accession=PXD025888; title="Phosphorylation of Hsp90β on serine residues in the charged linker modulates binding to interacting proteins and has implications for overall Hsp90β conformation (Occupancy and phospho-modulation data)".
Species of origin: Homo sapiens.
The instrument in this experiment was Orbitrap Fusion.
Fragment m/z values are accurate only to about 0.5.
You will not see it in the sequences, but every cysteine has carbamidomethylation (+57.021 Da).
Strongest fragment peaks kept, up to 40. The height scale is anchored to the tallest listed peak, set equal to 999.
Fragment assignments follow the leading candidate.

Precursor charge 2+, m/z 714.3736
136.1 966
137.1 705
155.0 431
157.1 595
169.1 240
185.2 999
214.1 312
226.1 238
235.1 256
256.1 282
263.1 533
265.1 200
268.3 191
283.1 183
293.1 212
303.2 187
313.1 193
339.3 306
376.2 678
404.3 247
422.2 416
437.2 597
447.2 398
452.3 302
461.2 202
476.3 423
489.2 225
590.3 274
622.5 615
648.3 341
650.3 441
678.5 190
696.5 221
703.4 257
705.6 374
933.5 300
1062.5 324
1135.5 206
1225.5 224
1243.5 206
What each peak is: nothing assigned
Hits: unidentified
Precursor neutral mass: 1426.733 Da